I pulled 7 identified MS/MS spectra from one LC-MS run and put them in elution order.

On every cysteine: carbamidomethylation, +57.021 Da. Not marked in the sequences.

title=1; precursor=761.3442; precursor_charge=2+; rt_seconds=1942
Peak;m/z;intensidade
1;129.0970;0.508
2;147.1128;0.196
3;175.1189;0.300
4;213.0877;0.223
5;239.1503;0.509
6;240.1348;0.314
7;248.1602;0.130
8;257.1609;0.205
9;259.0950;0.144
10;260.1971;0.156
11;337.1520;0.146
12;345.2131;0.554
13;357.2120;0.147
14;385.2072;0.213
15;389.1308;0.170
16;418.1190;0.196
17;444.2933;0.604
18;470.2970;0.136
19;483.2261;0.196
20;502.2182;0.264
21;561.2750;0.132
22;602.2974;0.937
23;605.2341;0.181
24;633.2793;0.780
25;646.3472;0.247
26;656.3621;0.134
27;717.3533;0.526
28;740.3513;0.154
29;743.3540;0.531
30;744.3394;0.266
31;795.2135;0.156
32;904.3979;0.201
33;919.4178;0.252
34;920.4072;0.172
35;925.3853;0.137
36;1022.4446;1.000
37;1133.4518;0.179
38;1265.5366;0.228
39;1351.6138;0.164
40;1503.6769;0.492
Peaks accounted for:
147.1128	y1+ +K
248.1602	y2+ +T
345.2131	y3+ +P
602.2974	y5+ +PC
925.3853	y7+ +YC
1022.4446	y8+ +P
1265.5366	y10+ +NE
257.1609	b2+ +QK
239.1503	b2-H2O+
240.1348	b2-NH3+
483.2261	b4-NH3+
418.1190	int(CPC)
Best match: QKNEPYCPCPTK
Estimated confidence: 99%
Lower-ranked matches: none close
Formula: C64H100N18O21S2
Share of listed intensity explained: 38%

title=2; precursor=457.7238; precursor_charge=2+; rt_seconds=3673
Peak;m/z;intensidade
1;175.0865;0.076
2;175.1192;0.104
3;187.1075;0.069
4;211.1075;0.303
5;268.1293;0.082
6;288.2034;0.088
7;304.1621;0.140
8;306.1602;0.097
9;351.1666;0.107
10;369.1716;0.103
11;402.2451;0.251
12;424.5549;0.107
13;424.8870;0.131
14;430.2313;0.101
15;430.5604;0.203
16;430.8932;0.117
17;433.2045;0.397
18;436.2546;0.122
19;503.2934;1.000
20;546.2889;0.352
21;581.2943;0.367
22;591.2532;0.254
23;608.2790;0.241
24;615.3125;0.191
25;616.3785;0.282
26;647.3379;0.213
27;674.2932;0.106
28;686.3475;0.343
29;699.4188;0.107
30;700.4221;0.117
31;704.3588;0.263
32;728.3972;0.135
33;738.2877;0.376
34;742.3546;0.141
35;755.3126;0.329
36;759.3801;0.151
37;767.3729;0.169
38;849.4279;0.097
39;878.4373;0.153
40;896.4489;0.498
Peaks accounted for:
581.2943	y5+
767.3729	y6+ +W
306.1602	a2+
Best match: FWAEAYK
Estimated confidence: 90%
Lower-ranked matches: none close
Formula: C46H59N9O11
Share of listed intensity explained: 7%
Probably mixed in: QDHINM[Oxidation]ITNLR (3+), giving y1+ 175.1192, y2+ 288.2034, y3+ 402.2451, y4+ 503.2934, b5+ 608.2790, y5+ 616.3785, b6+ 755.3126

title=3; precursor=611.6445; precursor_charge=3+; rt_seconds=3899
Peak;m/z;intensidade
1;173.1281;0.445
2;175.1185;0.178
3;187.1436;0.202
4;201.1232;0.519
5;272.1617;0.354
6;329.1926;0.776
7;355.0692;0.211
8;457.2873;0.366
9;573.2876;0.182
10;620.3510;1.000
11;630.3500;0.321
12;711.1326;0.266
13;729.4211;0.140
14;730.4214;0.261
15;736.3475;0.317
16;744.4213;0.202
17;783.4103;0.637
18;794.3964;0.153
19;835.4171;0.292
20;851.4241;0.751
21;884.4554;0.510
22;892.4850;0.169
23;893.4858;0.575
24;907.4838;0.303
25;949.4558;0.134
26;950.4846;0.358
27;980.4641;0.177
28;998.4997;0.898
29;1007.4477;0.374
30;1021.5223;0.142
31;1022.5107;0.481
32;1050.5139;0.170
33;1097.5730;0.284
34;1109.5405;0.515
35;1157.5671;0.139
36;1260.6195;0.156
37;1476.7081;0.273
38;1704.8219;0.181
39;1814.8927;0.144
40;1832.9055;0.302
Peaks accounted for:
175.1185	y1+ +R
329.1926	y3+ +PG
457.2873	y4+ +K
620.3510	y5+ +Y
783.4103	y6+ +Y
884.4554	y7+ +T
998.4997	y8+ +N
1097.5730	y9+ +V
1260.6195	y10+ +Y
1476.7081	y12+ +SE
1704.8219	y14+ +DL
573.2876	b5+
736.3475	b6+ +Y
835.4171	b7+ +V
949.4558	b8+ +N
1050.5139	b9+ +T
1832.9055	p+
Best match: KDLSEYVNTYYKPGR
Estimated confidence: 99%
Lower-ranked matches: none close
Formula: C83H125N21O26
Share of listed intensity explained: 48%
Probably mixed in: LSDYENQLLK (2+), giving b2+ 201.1232, y6+ 744.4213, y7+ 907.4838, y8+ 1022.5107, y9+ 1109.5405

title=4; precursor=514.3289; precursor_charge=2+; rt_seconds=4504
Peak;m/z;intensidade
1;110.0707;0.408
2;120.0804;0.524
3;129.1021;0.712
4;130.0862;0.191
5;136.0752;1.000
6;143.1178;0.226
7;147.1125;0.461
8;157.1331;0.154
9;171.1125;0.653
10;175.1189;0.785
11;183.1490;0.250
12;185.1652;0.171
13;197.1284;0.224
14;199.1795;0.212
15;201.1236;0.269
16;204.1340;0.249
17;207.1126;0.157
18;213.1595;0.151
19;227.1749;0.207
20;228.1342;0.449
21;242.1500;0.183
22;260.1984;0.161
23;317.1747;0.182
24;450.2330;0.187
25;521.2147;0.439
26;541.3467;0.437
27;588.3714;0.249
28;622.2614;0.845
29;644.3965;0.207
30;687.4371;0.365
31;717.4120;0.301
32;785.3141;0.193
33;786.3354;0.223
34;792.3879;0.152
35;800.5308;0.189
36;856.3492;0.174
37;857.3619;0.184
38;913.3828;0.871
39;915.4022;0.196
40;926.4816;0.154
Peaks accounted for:
147.1125	y1+ +K
260.1984	y2+ +L
588.3714	y5+ +ISQ
687.4371	y6+ +V
800.5308	y7+ +I
228.1342	b2+ +LN
129.1021	y1-H2O+
130.0862	y1-NH3+
Best match: LNIVISQLK
Estimated confidence: 99%
Lower-ranked matches: none close
Formula: C47H86N12O13
Share of listed intensity explained: 21%

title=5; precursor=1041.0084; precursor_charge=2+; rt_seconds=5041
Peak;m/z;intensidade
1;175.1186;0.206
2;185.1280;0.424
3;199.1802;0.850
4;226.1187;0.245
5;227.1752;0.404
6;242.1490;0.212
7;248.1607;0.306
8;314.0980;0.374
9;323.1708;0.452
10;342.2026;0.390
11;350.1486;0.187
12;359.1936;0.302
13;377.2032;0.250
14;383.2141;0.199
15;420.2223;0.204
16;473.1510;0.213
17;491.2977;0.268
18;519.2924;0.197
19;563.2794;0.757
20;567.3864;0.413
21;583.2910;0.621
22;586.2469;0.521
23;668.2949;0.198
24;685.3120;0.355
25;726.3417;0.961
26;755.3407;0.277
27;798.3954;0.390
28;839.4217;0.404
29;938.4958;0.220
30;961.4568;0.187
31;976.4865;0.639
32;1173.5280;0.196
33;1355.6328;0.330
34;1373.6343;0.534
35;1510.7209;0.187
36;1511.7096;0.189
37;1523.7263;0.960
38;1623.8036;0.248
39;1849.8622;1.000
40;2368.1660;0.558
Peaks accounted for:
248.1607	y2+ +TK
377.2032	y3+ +E
563.2794	y4+ +W
726.3417	y5+ +Y
839.4217	y6+ +I
938.4958	y7+ +V
1355.6328	y11+
1523.7263	y13+ +PA
227.1752	b2+ +LI
342.2026	b3+ +D
359.1936	y3-H2O+
199.1802	a2+
586.2469	int(PATNSD)
Best match: LIDSEPATNSDVIYWETK
Estimated confidence: 99%
Lower-ranked matches: none close
Formula: C93H141N21O33
Share of listed intensity explained: 42%

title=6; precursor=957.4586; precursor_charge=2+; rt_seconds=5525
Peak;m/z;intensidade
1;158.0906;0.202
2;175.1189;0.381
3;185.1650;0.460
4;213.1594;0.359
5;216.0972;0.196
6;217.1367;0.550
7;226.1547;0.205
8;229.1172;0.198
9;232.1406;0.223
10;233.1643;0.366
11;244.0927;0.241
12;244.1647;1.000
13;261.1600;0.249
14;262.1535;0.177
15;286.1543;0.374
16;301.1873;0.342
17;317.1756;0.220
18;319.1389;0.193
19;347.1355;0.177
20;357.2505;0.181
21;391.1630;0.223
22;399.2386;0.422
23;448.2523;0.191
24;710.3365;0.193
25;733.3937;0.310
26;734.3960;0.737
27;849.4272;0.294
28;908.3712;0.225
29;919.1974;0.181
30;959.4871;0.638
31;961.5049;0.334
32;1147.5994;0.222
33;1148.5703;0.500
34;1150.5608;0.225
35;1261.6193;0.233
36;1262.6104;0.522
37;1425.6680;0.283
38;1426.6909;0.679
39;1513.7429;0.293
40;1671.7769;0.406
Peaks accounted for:
175.1189	y1+ +R
262.1535	y2+ +S
733.3937	y6+
961.5049	y8+ +LD
1147.5994	y10+ +GE
1261.6193	y11+ +N
158.0906	y1-NH3+
217.1367	a2+
Best match: MLGTSYNGELDNIMLSR
Estimated confidence: 90%
Lower-ranked matches: none close
Formula: C80H132N22O28S2
Share of listed intensity explained: 18%

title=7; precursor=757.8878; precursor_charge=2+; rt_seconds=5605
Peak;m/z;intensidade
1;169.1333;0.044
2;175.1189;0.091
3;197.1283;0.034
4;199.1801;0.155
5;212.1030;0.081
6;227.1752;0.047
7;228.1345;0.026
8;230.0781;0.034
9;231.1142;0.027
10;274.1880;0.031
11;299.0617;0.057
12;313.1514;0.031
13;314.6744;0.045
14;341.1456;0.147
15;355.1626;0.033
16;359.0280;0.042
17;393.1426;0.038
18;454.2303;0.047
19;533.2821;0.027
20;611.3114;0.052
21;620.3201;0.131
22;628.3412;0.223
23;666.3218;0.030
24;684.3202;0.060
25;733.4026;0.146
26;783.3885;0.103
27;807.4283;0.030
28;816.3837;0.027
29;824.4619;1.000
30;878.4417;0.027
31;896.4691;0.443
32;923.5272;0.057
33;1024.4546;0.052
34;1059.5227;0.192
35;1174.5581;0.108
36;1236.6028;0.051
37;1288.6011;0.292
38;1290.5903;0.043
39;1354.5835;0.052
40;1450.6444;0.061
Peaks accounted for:
175.1189	y1+ +R
533.2821	y4+ +MLN
620.3201	y5+ +S
733.4026	y6+ +L
896.4691	y7+ +Y
1059.5227	y8+ +Y
1174.5581	y9+ +D
1288.6011	y10+ +N
227.1752	b2+ +LI
199.1801	a2+
393.1426	int(NDY)
Best match: LINDYYLSMLNR
Estimated confidence: 99%
Lower-ranked matches: none close
Formula: C68H107N17O20S
Share of listed intensity explained: 40%

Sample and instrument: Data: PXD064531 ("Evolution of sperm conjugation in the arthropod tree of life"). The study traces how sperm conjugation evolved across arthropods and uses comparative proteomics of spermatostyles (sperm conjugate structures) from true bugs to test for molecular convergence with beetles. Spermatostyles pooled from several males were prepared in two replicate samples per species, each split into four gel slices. Sample conditions: organism: Cuerna striata; material: spermatostyles (pooled from several males); extract: SDS-PAGE gel slice, in-gel tryptic digest; fraction: gel slice 2. Digestion of the proteins employed trypsin. The experiment used Orbitrap Fusion Lumos as its mass spectrometer.